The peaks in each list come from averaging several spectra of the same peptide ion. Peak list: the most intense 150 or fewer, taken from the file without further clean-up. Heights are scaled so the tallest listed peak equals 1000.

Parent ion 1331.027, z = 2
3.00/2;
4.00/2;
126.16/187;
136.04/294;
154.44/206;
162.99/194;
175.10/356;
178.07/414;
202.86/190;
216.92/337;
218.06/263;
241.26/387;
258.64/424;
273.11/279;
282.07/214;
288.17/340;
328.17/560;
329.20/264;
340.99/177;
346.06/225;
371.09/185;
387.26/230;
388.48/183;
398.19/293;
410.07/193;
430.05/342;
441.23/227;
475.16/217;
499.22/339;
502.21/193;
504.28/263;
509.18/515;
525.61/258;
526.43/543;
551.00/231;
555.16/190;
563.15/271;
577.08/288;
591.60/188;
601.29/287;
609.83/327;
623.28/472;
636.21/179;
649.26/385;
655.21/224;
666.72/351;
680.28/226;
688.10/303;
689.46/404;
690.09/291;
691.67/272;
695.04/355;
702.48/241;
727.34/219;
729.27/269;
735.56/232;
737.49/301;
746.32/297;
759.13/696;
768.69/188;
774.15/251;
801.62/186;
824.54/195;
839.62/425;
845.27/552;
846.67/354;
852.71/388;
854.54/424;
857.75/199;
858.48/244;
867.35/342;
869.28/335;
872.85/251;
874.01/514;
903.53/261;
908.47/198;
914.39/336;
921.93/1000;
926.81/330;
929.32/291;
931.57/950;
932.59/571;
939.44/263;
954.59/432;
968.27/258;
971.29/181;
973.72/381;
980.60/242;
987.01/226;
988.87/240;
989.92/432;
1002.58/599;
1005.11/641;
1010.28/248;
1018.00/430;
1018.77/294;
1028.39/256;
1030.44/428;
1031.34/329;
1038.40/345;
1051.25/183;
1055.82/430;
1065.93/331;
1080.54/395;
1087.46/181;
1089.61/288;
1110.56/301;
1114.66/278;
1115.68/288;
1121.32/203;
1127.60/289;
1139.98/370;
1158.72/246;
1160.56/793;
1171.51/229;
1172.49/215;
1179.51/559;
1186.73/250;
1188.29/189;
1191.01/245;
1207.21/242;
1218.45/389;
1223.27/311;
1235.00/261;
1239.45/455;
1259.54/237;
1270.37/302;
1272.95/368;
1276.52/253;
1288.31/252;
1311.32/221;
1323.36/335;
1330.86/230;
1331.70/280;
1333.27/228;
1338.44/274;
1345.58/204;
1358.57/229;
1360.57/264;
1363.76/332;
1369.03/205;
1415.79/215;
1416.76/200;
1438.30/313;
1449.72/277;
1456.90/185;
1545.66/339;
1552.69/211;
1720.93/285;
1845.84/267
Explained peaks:
175.10 → y1+ +R
288.17 → y2+ +I
526.43 → y4+ +HT
689.46 → y5+ +Y
931.57 → y8+ +GQG
1416.76 → y12+
1545.66 → y13+ +E
555.16 → b4+
328.17 → b3-H3PO4+
398.19 → a3+
136.04 → Y immonium
932.59 → y8+ isotope
Call: S[Phospho]EEEEESSEEQEEVGQGYHTIR
How sure: 0.75
Alternative assignments: SEEEEES[Phospho]SEEQEEVGQGYHTIR [0.10]; SEEEEESS[Phospho]EEQEEVGQGYHTIR [0.10]
The fragments leave the site open.

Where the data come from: Species of origin: Zea mays. The spectra were recorded with HCD fragmentation. Fragment masses are of low resolution, good to about 0.5 m/z.